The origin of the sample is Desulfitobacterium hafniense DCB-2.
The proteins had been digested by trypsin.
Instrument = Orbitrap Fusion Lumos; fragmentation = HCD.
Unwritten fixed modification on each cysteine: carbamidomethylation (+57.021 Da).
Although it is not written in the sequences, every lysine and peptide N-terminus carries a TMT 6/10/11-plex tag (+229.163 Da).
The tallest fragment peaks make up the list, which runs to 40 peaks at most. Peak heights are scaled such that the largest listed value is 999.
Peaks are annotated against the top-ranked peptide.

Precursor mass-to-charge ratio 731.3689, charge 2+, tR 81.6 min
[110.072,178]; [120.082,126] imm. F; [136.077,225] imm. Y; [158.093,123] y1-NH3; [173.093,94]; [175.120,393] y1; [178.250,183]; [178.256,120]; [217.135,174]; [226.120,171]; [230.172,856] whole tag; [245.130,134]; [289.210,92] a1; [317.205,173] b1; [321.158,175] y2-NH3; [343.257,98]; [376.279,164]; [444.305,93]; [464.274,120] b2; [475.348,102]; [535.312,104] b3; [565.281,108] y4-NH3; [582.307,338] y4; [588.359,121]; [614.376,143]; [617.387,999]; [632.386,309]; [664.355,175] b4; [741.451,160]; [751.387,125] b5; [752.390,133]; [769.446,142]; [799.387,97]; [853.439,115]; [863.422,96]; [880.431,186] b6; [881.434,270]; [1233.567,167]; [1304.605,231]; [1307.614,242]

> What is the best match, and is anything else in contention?
* SFAESEPFYR (high, 99%)

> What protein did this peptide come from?
Transcriptional regulator, Crp/Fnr family (Dhaf_1507, B8FP34), residues 123 to 132.

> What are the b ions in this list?
b1, b2, b3, b4, b5 and b6.